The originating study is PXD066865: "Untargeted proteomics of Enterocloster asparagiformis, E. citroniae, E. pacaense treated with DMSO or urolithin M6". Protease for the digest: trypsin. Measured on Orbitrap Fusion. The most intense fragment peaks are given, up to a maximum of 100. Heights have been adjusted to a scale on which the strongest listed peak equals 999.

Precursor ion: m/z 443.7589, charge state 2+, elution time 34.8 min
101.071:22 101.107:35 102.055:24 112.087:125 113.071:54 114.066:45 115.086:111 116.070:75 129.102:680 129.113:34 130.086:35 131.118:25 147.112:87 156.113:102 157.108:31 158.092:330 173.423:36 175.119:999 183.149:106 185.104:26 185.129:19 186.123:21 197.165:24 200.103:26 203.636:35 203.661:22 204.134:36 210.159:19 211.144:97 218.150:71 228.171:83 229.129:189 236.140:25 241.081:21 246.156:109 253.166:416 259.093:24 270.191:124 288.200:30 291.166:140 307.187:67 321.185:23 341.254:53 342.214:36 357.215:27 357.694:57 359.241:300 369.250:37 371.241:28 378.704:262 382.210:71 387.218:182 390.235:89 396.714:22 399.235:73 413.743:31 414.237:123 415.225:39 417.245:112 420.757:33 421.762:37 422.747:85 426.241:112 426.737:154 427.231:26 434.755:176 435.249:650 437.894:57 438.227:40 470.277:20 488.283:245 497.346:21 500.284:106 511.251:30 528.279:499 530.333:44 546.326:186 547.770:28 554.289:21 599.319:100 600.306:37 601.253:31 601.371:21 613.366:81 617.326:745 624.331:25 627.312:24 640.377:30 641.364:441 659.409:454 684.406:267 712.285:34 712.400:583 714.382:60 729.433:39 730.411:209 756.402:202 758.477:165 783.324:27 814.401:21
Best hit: LREELAR [90%]
Precursor mass error: +0.0 ppm
Cleavages seen: 6 of 6
Stretches of unproven order: none
What each peak is:
- 102.055: Imm-E
- 112.087: Imm-R-NH3
- 129.113: Imm-R
- 157.108: y1-H2O
- 158.092: y1-NH3
- 175.119: y1
- 185.129: int(LA)
- 229.129: y2-NH3
- 241.081: int(EE-H2O)
- 246.156: y2
- 253.166: b2-NH3
- 259.093: int(EE)
- 270.191: b2
- 321.185: b5(2+)
- 342.214: y3-NH3
- 359.241: y3
- 371.241: a3
- 378.704: y6-NH3(2+)
- 382.210: b3-NH3
- 387.218: y6(2+)
- 399.235: b3
- 434.755: precursor-H2O(2+)
- 435.249: precursor-NH3(2+)
- 470.277: y4-H2O
- 488.283: y4
- 500.284: a4
- 511.251: b4-NH3
- 528.279: b4
- 599.319: y5-H2O
- 600.306: y5-NH3
- 613.366: a5
- 617.326: y5
- 624.331: b5-NH3
- 641.364: b5
- 684.406: a6
- 712.400: b6
- 756.402: y6-NH3
Apparently also in the isolation window: KVIGVVSGK, charge 2, m/z 443.79; its peaks: y1 147.112, y2 204.134, b2 228.171, y3 291.166, b3 341.254, y4 390.235, b5 497.346, y6 546.326, y7 659.409, y8 758.477